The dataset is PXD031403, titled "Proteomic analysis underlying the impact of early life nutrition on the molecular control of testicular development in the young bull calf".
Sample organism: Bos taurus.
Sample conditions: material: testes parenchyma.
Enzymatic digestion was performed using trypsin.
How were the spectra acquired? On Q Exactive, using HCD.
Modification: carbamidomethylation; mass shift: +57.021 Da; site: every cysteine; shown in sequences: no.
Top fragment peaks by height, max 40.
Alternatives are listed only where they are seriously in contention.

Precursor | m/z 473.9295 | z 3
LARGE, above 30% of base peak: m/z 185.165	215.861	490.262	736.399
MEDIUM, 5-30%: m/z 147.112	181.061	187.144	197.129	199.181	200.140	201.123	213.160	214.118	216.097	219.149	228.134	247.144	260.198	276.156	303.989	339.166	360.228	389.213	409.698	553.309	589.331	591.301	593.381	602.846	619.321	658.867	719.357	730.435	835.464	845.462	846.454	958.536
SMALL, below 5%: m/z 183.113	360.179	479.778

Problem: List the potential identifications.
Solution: SQVFIDHPVHLK
Reliability: 99%

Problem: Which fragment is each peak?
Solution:
147.112,y(1)
260.198,y(2)
593.381,y(5)
730.435,y(6)
845.462,y(7)
958.536,y(8)
479.778,y(8)++
553.309,y(9)++
602.846,y(10)++
216.097,b(2)

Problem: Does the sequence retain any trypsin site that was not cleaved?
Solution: No site was missed.

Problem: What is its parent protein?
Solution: Teneurin-4 (TENM4, A0A3Q1N0V2), residues 549 to 560.

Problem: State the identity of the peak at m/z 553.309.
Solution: That peak, m/z 553.309, is y(9)++: the last 9 residues (FIDHPVHLK), charge 2+.